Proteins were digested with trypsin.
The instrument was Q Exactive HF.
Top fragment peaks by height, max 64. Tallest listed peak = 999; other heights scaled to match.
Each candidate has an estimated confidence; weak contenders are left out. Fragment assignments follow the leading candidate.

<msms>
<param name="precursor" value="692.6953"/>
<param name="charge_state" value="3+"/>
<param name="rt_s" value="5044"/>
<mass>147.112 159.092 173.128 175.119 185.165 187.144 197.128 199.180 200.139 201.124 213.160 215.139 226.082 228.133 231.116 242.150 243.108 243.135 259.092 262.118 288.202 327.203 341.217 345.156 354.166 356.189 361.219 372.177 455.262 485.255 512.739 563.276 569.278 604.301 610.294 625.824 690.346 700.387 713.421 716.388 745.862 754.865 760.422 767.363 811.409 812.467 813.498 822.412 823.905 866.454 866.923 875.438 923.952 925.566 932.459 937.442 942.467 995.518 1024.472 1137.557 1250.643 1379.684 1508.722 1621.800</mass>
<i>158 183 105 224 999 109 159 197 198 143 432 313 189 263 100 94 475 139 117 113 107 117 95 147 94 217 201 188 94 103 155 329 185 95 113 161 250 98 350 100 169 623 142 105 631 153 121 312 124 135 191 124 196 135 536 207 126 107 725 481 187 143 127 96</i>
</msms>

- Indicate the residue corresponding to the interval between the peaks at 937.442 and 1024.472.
  Gap: 87.030 | Match: serine (S) | Residue mass: 87.032

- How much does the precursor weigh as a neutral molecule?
  (m/z − 1.00728) × 3 = 2075.064 Da.

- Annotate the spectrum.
  y1 +R	175.119
y3 +VS	361.219
y5 +SD	563.276
y7 +MK	822.412
y8 +D	937.442
y9 +S	1024.472
y9++	512.739
y10 +L	1137.557
y10++	569.278
y11 +L	1250.643
y11++	625.824
y12 +E	1379.684
y12++	690.346
y13 +E	1508.722
y13++	754.865
y14 +L	1621.800
y14++	811.409
y15++ +Q	875.438
y16++ +N	932.459
b2 +VL	213.160
b3 +N	327.203
b4 +Q	455.262
y13-H2O++	745.862
y15-NH3++	866.923
y16-NH3++	923.952
b17-H2O++	942.467
a2	185.165
internal LS-CO	173.128
internal LN-CO	200.139
internal LS	201.124
internal LE-CO	215.139
internal LN	228.133
internal QL	242.150
internal NQ	243.108
internal LE	243.135
internal EE	259.092
internal LEE-H2O	354.166
internal LEE	372.177

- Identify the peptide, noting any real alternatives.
  VLNQLEELLSDMKSDVSR, probability 0.99

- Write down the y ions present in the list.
  y1, y3, y5, y7, y8, y9, y10, y11, y12, y13, y14, y15 and y16.

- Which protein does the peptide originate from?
  Chromodomain-helicase-DNA-binding protein Mi-2 homolog (A0A7M7HD64), residues 1914 to 1931 (shared; other genes: 4).

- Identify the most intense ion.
  The peak at m/z 185.165 belongs to a2, i.e. the first 2 residues (VL), charge 1+, minus CO.